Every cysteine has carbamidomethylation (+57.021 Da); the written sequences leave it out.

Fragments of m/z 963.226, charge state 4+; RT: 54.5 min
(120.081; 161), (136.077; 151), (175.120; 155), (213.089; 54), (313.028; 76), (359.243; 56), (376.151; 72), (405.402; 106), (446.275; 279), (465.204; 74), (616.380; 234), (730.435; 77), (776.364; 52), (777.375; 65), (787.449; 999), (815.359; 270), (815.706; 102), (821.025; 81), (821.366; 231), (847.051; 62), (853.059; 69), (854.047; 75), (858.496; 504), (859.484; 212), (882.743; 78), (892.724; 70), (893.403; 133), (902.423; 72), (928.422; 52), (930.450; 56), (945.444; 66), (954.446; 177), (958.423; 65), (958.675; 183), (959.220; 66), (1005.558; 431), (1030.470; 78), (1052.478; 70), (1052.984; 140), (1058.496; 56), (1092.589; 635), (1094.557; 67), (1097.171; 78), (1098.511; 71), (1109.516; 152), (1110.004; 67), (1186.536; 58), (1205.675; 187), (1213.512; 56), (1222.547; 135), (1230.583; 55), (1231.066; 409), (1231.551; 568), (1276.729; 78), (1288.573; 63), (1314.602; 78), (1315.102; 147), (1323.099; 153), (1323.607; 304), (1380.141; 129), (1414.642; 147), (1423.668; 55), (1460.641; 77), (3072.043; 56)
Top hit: ESLQERADEATTQKQSGEDNQDLAISFAGNGLSALR (fairly high, 90%)
Mods: none | Calculated monoisotopic mass: 3848.8413 Da | Backbone bonds with an ion: 17 of 35 | Protein: Defensin alpha 5 (DEFA5, Q01523) | Residues: 20-55 | Protein's organism: Homo sapiens | Precursor neutral mass: 3848.875 Da | Residues whose order the peaks leave open: E1-E9, A10-T11, T12-G17, E18-D19, Q21-D22, G31-L32, A34-L35
Identified fragments: y1 at 175.120, y3 at 359.243, y4 at 446.275, y6 at 616.380, y7 at 730.435, y8 at 787.449, y9 at 858.496, y10 at 1005.558, y11 at 1092.589, y12 at 1205.675, y13 at 1276.729, b9 at 1058.496, b11 at 1230.583, b17++ at 930.450, b19++ at 1052.478, b20++ at 1109.516, b22++ at 1231.066, b22+++ at 821.025, b24++ at 1323.099, b12-NH3 at 1314.602, b16-NH3++ at 893.403, b22-NH3++ at 1222.547, b26-NH3++ at 1414.642, F immonium at 120.081, b22+++ isotope at 821.366, b19++ isotope at 1052.984, b24++ isotope at 1323.607

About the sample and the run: Taxonomy: Homo sapiens. How were the ions fragmented? By HCD.